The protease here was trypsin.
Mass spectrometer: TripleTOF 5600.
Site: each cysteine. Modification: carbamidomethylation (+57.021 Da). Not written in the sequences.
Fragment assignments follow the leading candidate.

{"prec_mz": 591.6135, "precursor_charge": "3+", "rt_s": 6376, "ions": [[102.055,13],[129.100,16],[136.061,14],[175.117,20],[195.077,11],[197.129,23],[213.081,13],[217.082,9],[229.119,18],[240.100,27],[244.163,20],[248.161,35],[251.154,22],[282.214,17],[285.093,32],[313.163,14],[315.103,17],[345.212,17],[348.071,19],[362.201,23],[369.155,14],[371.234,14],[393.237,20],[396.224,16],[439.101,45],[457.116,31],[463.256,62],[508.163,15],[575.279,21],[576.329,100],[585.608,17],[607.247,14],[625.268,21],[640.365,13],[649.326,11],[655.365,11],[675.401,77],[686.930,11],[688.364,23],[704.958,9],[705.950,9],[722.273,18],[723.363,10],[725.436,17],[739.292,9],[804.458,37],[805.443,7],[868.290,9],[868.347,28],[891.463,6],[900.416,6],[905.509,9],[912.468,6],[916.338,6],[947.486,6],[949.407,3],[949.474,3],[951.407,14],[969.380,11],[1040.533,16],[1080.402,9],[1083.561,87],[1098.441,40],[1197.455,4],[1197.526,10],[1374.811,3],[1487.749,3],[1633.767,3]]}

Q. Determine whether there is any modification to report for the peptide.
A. No, there is none to report.

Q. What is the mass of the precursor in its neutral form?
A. Neutral mass: 1771.819 Da; formula: (m/z − 1.00728) × 3.

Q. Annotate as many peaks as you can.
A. 102.055 is immonium E, 248.161 is y2, 362.201 is y3, 463.256 is y4, 576.329 is y5, 585.608 is parent-H2O+++, 607.247 is b6-H2O, 625.268 is b6, 675.401 is y6, 722.273 is b7-NH3, 739.292 is b7, 804.458 is y7, 868.347 is b8, 905.509 is y8, 969.380 is b9, 1080.402 is b10-H2O, 1098.441 is b10, 1197.526 is b11

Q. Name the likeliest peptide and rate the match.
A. GSDHLDNETEVITNTK - 0.99

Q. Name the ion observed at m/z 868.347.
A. That peak, m/z 868.347, is b8: the first 8 residues (GSDHLDNE), charge 1+.